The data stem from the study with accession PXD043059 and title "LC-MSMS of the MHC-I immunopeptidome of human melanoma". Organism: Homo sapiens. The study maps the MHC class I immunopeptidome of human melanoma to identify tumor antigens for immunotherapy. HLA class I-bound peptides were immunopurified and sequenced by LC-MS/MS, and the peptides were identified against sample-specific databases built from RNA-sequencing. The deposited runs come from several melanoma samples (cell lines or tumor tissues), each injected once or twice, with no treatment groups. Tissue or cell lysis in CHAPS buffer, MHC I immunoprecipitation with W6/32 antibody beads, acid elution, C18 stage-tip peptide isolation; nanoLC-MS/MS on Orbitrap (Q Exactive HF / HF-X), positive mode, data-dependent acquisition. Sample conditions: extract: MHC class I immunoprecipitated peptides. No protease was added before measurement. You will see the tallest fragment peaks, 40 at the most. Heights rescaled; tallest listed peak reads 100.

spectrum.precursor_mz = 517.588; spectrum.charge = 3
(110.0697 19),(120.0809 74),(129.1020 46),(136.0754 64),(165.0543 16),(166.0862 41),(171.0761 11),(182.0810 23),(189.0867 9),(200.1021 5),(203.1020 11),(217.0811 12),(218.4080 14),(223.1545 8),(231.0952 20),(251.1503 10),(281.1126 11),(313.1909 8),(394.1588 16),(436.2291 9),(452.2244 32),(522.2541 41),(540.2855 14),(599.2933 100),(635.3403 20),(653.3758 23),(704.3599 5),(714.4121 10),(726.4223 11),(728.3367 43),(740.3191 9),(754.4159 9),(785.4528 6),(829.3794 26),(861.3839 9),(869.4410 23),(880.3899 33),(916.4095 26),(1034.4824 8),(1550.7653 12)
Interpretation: KTEYISTEFNRY
Confidence in the match: 0.99
Other possibilities: none
PTMs: none | Formula: C70H103N17O23 | Theoretical neutral mass: 1549.7413 Da | Matched intensity: 59% | Bond coverage: 7 of 11 | Protein match: RNA polymerase II-associated factor 1 homolog (PAF1, Q8N7H5) | Residues: 133-144 | Taxon: Homo sapiens | Observed mass: 1549.742 Da | Order taken from the database: K1-Y4, N10-R11
Ion assignments:
| m/z | ion |
|---|---|
| 120.0809 | imm. F |
| 136.0754 | imm. Y |
| 171.0761 | internal ST-H2O |
| 182.0810 | y1 |
| 189.0867 | internal ST |
| 203.1020 | internal TE-CO |
| 231.0952 | internal TE |
| 394.1588 | internal TEY |
| 452.2244 | y3 |
| 522.2541 | b4 |
| 599.2933 | y4 |
| 635.3403 | b5 |
| 704.3599 | b6-H2O |
| 728.3367 | y5 |
| 829.3794 | y6 |
| 916.4095 | y7 |
Likely also present: SPRQALTDF (2+, m/z 517.77): y1 166.0862, y2 281.1126, b5 540.2855, b6 653.3758, b7 754.4159, b8 869.4410